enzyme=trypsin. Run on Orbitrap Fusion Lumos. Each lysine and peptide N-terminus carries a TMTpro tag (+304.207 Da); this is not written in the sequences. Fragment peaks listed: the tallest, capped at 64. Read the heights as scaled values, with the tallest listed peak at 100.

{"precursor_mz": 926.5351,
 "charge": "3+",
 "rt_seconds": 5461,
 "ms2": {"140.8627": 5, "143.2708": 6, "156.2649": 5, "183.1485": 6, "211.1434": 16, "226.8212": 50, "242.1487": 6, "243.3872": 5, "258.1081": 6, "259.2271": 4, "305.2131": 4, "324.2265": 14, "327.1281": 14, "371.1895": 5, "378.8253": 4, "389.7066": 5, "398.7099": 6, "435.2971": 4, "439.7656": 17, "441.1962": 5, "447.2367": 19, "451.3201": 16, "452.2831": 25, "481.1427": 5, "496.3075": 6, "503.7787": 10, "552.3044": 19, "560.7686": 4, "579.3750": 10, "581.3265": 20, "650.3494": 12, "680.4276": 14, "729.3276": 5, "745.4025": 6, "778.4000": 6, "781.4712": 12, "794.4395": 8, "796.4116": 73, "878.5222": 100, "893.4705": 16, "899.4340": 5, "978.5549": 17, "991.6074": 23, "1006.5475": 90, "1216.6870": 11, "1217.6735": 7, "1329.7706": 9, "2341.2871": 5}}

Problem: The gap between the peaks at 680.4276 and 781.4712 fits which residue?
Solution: The residue mass of threonine (T) is 101.0477, which matches the gap of 101.0436.

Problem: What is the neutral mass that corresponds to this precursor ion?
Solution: A neutral mass of 2776.583 Da follows from (m/z − 1.00728) × 3.

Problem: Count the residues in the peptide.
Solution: The peptide is 19 residues long.

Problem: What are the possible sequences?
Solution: FETNPLPLLQESILPTTQK (0.99)

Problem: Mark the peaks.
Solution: 451.3201 -> y1; 579.3750 -> y2; 680.4276 -> y3; 781.4712 -> y4; 878.5222 -> y5; 439.7656 -> y5^2+; 991.6074 -> y6; 496.3075 -> y6^2+; 452.2831 -> b1; 581.3265 -> b2; 796.4116 -> b4; 893.4705 -> b5; 1006.5475 -> b6; 1216.6870 -> b8; 1329.7706 -> b9; 778.4000 -> b4-H2O; 978.5549 -> a6; 183.1485 -> int. PL-CO; 211.1434 -> int. PL; 242.1487 -> int. LQ; 258.1081 -> int. QE; 324.2265 -> int. LPL; 371.1895 -> int. LQE; 305.2131 -> intact tag

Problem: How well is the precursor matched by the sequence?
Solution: The calculated m/z equals 926.5363; accordingly, the error equals -1.3 ppm.

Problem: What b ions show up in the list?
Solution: b1, b2, b4, b5, b6, b8 and b9.

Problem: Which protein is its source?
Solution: Sulfatase N-terminal domain-containing protein (Bd0476, Q6MQJ0), residues 373 to 391.